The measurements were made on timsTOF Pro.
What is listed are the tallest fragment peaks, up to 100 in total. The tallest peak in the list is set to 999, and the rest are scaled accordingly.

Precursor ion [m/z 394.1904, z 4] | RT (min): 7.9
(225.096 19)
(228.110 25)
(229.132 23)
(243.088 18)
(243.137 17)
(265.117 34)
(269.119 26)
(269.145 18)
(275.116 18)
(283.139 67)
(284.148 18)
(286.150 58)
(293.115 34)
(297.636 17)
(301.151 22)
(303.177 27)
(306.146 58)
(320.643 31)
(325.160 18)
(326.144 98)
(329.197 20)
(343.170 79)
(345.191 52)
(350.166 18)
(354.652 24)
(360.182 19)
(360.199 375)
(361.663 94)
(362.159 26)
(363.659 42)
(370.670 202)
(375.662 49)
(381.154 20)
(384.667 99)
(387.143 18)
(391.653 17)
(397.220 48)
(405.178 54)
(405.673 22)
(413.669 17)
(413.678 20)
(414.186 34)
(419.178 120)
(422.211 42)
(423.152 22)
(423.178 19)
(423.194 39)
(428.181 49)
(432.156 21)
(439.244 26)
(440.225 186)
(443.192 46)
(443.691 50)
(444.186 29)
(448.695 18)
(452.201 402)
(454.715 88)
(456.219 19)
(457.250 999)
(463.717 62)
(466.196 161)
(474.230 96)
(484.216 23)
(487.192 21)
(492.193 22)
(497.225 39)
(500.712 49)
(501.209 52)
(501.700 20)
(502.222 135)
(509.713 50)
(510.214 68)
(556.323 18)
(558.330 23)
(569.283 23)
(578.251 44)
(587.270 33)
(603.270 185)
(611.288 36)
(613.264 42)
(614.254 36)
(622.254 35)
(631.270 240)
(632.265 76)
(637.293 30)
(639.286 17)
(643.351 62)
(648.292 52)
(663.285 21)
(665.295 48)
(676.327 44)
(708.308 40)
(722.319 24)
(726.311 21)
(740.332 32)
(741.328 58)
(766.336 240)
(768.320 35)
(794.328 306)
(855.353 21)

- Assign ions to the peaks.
  303.177 y2 +QR, 360.199 y3 +G, 457.250 y4 +P, 229.132 y4²⁺, 556.323 y5 +V, 643.351 y6 +S, 293.115 b2 +YE, 578.251 b4 +ER, 665.295 b5 +S, 794.328 b6 +E, 466.196 b7²⁺ +H, 509.713 b8²⁺ +S, 286.150 y2-NH3, 343.170 y3-NH3, 439.244 y4-H2O, 440.225 y4-NH3, 500.712 b8-H2O²⁺, 501.209 b8-NH3²⁺, 265.117 a2, 637.293 a5, 766.336 a6, 283.139 PGQ internal, 502.222 EERS internal

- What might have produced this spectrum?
  1. YEERSEHSVPGQR, 0.99

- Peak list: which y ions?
  y2, y3, y4, y5 and y6.